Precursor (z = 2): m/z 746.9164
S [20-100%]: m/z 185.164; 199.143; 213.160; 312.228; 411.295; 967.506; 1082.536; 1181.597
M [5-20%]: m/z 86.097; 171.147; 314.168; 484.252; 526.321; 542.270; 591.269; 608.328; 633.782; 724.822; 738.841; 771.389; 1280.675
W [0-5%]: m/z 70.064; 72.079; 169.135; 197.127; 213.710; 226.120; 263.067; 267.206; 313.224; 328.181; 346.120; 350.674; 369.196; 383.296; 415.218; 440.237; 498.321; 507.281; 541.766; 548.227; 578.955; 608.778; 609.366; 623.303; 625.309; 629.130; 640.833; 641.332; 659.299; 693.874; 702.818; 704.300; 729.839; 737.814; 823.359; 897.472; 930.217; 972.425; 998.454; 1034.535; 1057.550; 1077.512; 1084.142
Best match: LVVVDPVYTTTASK
Reliability: 99%
Close rivals: n/a
Molecular formula: C68H113N15O22 | Calculated monoisotopic mass: 1491.8185 Da | Matched intensity: 76% | Bond coverage: 7 of 13 | From protein: Dimethyl sulfoxide reductase (dmsA, I3R6N6) | Position in protein: 262-275 | Neutral mass: 1491.818 Da
Peak labels:
y5	507.281
y6	608.328
y7	771.389
y9	967.506
y9++	484.252
y10	1082.536
y10++	541.766
y11	1181.597
y12	1280.675
y12++	640.833
b2	213.160
b3	312.228
b4	411.295
b5	526.321
a2	185.164
PV-CO internal	169.135
VV-CO internal	171.147
PV internal	197.127
VV internal	199.143
VVD internal	314.168
immonium P	70.064
immonium V	72.079
immonium L/I	86.097
y12++ M+1	641.332

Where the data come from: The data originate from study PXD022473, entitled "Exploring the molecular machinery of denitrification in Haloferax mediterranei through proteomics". Species: Haloferax mediterranei ATCC 33500. Protease used: trypsin. Fragmentation mode: CID.